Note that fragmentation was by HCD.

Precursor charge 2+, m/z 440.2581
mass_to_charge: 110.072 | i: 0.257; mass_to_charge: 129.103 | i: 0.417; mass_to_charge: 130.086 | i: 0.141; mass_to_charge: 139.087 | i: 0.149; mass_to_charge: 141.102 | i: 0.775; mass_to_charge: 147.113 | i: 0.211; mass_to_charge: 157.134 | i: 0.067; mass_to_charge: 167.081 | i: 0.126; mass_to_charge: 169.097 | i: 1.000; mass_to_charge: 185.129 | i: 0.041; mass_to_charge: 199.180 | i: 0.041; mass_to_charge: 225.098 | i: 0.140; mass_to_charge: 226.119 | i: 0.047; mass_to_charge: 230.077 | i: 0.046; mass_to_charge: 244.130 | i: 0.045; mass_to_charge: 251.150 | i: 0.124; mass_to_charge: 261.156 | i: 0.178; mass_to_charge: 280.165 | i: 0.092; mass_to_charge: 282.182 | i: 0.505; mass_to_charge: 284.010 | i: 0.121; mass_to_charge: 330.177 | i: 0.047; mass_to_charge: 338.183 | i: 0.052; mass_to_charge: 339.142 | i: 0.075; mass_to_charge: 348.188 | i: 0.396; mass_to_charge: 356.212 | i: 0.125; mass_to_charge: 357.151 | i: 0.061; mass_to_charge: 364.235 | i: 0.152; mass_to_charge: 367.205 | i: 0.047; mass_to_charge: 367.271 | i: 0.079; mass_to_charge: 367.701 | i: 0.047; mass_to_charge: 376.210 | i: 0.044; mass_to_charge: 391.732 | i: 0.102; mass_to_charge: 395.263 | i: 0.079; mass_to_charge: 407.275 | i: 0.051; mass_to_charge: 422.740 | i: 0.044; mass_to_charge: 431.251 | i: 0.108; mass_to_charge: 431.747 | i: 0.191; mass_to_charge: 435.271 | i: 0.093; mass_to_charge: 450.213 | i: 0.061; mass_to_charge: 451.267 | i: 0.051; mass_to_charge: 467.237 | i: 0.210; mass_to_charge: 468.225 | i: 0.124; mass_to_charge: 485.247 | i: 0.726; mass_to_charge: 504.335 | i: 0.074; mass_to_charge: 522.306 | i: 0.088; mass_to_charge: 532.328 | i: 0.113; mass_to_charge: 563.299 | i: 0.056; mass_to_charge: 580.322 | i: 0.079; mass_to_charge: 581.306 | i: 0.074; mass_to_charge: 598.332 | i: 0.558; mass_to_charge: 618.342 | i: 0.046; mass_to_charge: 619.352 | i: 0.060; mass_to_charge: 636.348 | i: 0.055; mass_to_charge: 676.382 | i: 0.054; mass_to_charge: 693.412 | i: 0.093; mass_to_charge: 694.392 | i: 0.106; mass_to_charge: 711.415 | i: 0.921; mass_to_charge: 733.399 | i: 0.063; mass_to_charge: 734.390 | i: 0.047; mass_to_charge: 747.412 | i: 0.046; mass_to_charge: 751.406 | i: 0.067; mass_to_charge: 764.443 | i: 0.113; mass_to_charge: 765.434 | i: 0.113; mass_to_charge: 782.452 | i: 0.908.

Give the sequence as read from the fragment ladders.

The neutral mass calculated from the precursor m/z 440.2581 and charge 2+ is 878.502 Da.

y series, read from the C-terminus, beginning at water plus a proton (19.018):
y1 147.113: +128.095 = K
y2 261.156: +114.043 = N
y3 348.188: +87.032 = S
y4 485.247: +137.059 = H
y5 598.332: +113.085 = L/I
y6 711.415: +113.083 = L/I
y7 782.452: +71.037 = A
Interval from the last y ion to the full peptide (MH+): 97.06 = P

Series: b; read from: N-terminus; start: a proton (1.007):
b2 169.097: +168.090 = a gap (could be A + P, in either order)
b3 282.182: +113.085 = L/I
b4 395.263: +113.081 = L/I
b5 532.328: +137.065 = H
b6 619.352: +87.024 = S
b7 733.399: +114.047 = N
Difference between MH+ less water and the last b ion: 128.10 = K

With a calculated mass of 878.497 Da, PALLHSNK is the matched peptide. Caveat: nothing in these steps tells L from I.

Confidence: very high
Peak assignments: 110.072 [imm. H]; 129.103 [y1-H2O+]; 130.086 [y1-NH3+]; 141.102 [a2+]; 147.113 [y1+]; 157.134 [internal AL-CO]; 169.097 [b2+]; 185.129 [internal AL]; 225.098 [internal HS]; 244.130 [y2-NH3+]; 251.150 [internal LH]; 261.156 [y2+]; 282.182 [b3+]; 330.177 [y3-H2O+]; 338.183 [internal LHS]; 339.142 [internal HSN]; 348.188 [y3+]; 356.212 [y6++]; 364.235 [internal LLH]; 367.205 [b7++]; 367.271 [a4+]; 391.732 [y7++]; 395.263 [b4+]; 431.251 [prec-H2O++]; 431.747 [prec-NH3++]; 435.271 [internal ALLH]; 451.267 [internal LLHS]; 467.237 [y4-H2O+]; 468.225 [y4-NH3+]; 485.247 [y4+]; 532.328 [b5+]; 580.322 [y5-H2O+]; 581.306 [y5-NH3+]; 598.332 [y5+]; 619.352 [b6+]; 693.412 [y6-H2O+]; 694.392 [y6-NH3+]; 711.415 [y6+]; 733.399 [b7+]; 764.443 [y7-H2O+]; 765.434 [y7-NH3+]; 782.452 [y7+]